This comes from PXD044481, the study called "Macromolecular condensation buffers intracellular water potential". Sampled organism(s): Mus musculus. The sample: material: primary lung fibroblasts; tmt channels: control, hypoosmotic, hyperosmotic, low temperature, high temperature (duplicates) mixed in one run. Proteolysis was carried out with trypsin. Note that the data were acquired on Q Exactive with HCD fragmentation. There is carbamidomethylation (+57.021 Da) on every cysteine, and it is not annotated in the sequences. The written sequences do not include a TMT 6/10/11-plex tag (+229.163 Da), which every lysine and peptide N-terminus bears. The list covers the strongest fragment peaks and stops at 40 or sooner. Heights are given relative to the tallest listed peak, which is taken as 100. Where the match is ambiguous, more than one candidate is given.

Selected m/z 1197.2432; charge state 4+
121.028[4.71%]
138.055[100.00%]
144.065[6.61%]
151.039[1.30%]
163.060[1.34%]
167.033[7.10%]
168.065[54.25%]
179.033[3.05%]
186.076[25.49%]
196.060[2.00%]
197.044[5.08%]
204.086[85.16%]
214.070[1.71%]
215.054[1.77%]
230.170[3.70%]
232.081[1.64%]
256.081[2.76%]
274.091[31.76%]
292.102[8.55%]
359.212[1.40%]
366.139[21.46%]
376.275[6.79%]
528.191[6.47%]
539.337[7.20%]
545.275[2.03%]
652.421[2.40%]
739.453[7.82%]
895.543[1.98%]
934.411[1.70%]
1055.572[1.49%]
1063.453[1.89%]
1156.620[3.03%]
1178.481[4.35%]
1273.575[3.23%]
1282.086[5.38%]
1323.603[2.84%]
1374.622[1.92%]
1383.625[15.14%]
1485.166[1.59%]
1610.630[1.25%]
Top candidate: EGETCGAEDNDTCGVSLYK with an N-glycan of about 2223 Da, composition not settled, probability 90%
Precursor neutral mass: 4784.944 Da
Fragment assignments:
m/z 138.055: HexNAc fragment oxonium
m/z 144.065: HexNAc fragment oxonium
m/z 168.065: HexNAc-2H2O oxonium
m/z 186.076: HexNAc-H2O oxonium
m/z 204.086: HexNAc oxonium
m/z 230.170: whole tag
m/z 359.212: b1
m/z 366.139: HexHexNAc oxonium
m/z 376.275: y1
m/z 528.191: Hex2HexNAc oxonium
m/z 539.337: y2
m/z 545.275: b3
m/z 652.421: y3
m/z 739.453: y4
m/z 895.543: y6
m/z 934.411: b7
m/z 1055.572: y7
m/z 1063.453: b8
m/z 1156.620: y8
m/z 1178.481: b9
m/z 1282.086: Y0^2
m/z 1383.625: Y1^2
m/z 1485.166: Y2^2